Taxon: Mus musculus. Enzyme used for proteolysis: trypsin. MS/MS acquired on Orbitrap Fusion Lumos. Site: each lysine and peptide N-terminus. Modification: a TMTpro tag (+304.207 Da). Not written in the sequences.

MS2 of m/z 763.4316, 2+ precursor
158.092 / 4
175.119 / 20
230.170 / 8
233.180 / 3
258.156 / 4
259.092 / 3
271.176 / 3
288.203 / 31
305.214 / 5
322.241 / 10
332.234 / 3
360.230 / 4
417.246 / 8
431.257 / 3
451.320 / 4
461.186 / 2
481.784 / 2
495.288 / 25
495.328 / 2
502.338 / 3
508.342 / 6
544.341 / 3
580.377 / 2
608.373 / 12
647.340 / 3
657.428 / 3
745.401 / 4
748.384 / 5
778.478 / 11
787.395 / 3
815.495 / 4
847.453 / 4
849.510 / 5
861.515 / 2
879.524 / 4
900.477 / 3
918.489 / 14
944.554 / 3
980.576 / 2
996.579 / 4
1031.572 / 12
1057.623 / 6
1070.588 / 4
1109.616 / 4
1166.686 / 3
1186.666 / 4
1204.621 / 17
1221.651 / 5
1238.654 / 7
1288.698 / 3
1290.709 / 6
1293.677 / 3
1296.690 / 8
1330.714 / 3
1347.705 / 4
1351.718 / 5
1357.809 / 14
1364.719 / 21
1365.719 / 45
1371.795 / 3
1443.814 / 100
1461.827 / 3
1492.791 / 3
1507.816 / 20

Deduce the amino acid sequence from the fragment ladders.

Precursor neutral mass is 1524.849 Da (m/z 763.4316, charge state 2+).

For the y series, read from the C-terminus and start from water plus a proton (19.018):
y1 175.119: +156.101 = R
y2 288.203: +113.084 = L/I
y3 417.246: +129.043 = E
y5 647.340: +230.094 = a gap (could be E + T, or M + V, in either order)
y6 748.384: +101.044 = T
y7 847.453: +99.069 = V
y8 918.489: +71.036 = A
y9 1031.572: +113.083 = L/I
Step from the last y ion to MH+: 494.28 = W(+3.99) with the terminal +304.21

b series | from N-terminus | start H+ (1.007):
b1 495.288: +494.281 = W(+3.99) with the terminal +304.21
b2 608.373: +113.085 = L/I
b4 778.478: +170.105 = a gap (could be A + V, or G + L/I, in either order)
b5 879.524: +101.046 = T
b6 980.576: +101.052 = T
b7 1109.616: +129.040 = E
b8 1238.654: +129.038 = E
(MH+ - H2O) less the final b ion: 269.19 = a gap (could be L/I + R, in either order)

Calculated mass 1524.847 Da; matched peptide W[Trp->Kynurenin]IAVTTEEIR. The mass differences alone cannot distinguish L from I.

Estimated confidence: 90%
Fragment assignments:
- y(1)-17, 158.092
- y(1), 175.119
- y(2)-17, 271.176
- y(2), 288.203
- tag ion, 305.214
- y(3), 417.246
- internal TTEE, 461.186
- b(1), 495.288
- a(2), 580.377
- b(2), 608.373
- y(5), 647.340
- y(6), 748.384
- b(4), 778.478
- y(7), 847.453
- b(5)-18, 861.515
- b(5), 879.524
- y(8)-18, 900.477
- y(8), 918.489
- b(6), 980.576
- y(9), 1031.572
- b(7), 1109.616
- b(8), 1238.654